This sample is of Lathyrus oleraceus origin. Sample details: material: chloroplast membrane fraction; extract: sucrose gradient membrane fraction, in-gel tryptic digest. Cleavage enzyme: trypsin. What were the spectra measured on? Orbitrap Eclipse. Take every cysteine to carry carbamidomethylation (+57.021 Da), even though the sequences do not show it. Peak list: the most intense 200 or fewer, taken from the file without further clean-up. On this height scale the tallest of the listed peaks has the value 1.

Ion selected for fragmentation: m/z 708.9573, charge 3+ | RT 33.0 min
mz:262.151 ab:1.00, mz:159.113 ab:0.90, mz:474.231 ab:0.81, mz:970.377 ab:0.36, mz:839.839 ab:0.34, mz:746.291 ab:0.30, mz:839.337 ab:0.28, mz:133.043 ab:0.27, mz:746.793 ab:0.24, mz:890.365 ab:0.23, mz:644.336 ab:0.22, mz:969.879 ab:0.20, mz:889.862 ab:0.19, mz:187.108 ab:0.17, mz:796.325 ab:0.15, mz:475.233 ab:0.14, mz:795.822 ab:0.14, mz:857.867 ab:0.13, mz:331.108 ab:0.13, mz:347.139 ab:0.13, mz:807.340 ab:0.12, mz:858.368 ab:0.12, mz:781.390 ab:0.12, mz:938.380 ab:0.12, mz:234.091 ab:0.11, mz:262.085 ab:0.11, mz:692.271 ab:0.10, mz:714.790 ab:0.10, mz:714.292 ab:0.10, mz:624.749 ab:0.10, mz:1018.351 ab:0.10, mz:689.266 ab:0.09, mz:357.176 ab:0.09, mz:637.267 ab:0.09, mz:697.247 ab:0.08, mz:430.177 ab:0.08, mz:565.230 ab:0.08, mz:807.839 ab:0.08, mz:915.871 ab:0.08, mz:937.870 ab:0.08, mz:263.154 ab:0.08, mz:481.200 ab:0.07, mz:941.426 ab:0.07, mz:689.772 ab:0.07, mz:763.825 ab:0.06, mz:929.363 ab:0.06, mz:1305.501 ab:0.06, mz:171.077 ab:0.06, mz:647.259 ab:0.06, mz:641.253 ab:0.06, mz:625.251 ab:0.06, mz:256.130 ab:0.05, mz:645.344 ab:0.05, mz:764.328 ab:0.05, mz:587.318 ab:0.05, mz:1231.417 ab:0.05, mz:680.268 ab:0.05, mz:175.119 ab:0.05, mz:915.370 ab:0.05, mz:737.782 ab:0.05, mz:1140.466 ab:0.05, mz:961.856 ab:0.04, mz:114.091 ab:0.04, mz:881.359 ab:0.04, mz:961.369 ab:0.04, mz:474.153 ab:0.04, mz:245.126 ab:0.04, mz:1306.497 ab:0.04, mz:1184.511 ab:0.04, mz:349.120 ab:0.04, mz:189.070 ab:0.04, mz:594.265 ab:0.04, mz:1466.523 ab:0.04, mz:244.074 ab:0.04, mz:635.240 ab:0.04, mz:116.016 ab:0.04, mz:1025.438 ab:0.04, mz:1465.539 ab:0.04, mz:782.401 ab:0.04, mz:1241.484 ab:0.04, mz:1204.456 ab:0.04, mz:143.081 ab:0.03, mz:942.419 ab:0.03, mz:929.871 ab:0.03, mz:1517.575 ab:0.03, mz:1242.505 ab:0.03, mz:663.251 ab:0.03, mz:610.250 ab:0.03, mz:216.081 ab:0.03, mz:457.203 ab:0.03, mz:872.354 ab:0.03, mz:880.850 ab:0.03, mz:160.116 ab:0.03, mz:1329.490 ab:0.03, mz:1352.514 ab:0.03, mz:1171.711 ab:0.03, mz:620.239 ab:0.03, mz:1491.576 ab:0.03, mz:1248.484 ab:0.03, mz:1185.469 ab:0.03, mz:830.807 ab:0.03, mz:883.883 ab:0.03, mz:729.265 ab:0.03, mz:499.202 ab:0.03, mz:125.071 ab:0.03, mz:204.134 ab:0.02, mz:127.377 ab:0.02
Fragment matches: 175.119 [y_1], 262.151 [y_2], 474.231 [y_4], 587.318 [y_5], 644.336 [y_6], 781.390 [y_7], 941.426 [y_8], 1248.484 [y_10], 624.749 [y_10++], 689.266 [y_11++], 1491.576 [y_12], 746.291 [y_12++], 795.822 [y_13++], 839.337 [y_14++], 889.862 [y_15++], 969.879 [y_16++], 187.108 [b_2], 347.139 [b_3], 245.126 [y_2-NH3], 457.203 [y_4-NH3], 680.268 [y_11-H2O++], 714.292 [y_12-CH4SO++], 737.782 [y_12-NH3++], 763.825 [y_13-CH4SO++], 807.340 [y_14-CH4SO++], 857.867 [y_15-CH4SO++], 880.850 [y_15-H2O++], 881.359 [y_15-NH3++], 961.369 [y_16-NH3++], 430.177 [b_4-H2O], 159.113 [a_2], 234.091 [internal CT-CO], 244.074 [internal CT-H2O], 262.085 [internal CT], 331.108 [internal CTS-H2O], 349.120 [internal CTS], 133.043 [immonium C(cam)], 160.116 [a_2 isotope], 263.154 [y_2 isotope], 475.233 [y_4 isotope], 625.251 [y_10++ isotope], 645.344 [y_6 isotope], 689.772 [y_11++ isotope], 714.790 [y_12-CH4SO++ isotope], 746.793 [y_12++ isotope], 764.328 [y_13-CH4SO++ isotope], 796.325 [y_13++ isotope], 807.839 [y_14-CH4SO++ isotope], 839.839 [y_14++ isotope], 858.368 [y_15-CH4SO++ isotope], 890.365 [y_15++ isotope], 970.377 [y_16++ isotope]
Match: SVCTSVNECM(+15.99)CHGIPDSR (prob. 99%)
Modified residues: oxidation on M10; Matched intensity: 76%; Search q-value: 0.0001; Protein: Methionine aminopeptidase (KIW84_022871, A0A9D5B5R8); Location: 183-200; Taxon: Pisum sativum; Neutral mass: 2123.850 Da